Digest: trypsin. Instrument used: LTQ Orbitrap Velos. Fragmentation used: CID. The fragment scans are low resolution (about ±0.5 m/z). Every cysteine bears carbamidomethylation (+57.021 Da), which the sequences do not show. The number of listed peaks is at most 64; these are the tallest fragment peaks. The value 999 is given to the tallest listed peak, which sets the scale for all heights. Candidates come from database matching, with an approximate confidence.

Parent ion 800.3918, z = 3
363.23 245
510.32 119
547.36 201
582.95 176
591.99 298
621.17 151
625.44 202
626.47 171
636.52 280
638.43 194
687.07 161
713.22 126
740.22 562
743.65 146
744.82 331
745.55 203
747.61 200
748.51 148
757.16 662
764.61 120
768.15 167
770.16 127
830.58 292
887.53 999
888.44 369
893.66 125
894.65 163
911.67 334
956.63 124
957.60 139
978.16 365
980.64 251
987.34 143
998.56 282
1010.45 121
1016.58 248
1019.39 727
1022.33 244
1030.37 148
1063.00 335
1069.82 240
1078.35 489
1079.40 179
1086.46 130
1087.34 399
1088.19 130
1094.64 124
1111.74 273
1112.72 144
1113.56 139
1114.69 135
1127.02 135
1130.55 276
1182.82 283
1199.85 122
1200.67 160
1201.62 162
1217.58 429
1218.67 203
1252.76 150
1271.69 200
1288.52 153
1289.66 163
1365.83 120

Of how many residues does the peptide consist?
The peptide is 22 residues long.

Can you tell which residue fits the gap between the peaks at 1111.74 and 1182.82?
The spacing comes out at 71.08. That corresponds to alanine (A), residue mass 71.04.

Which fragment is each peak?
363.23,y3 +SEK
510.32,y4 +F
625.44,y5 +D
740.22,y6 +D
887.53,y7 +F
1016.58,y8 +E
1130.55,y9 +N
1217.58,y10 +S
1288.52,y11 +A
744.82,y13 2+ +SL
1030.37,y19 2+
1087.34,y20 2+ +N
638.43,b6
911.67,b9 +SSV
998.56,b10 +S
1111.74,b11 +L
1182.82,b12 +A
591.99,b12 2+
757.16,b15 2+ +SNE
830.58,b16 2+ +F
1019.39,b19 2+ +DDF
1063.00,b20 2+ +S
1127.02,b21 2+ +E
893.66,b9-H2O
894.65,b9-NH3
980.64,b10-H2O
582.95,b12-H2O 2+
1365.83,b14-H2O
888.44,y7 M+1
1112.72,b11 M+1
1218.67,y10 M+1

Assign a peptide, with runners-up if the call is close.
* LINSPISSVSLASNEFDDFSEK	almost certain

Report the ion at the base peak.
The peak at m/z 887.53 comes from y7, that is, the last 7 residues (FDDFSEK), charge 1+.

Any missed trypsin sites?
It has none.

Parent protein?
ABC transporter ATP binding protein (mhp611, Q5ZZU6, Mesomycoplasma hyopneumoniae), residues 66 to 87.

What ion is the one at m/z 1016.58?
What appears at m/z 1016.58 is y8, namely the last 8 residues (EFDDFSEK), charge 1+.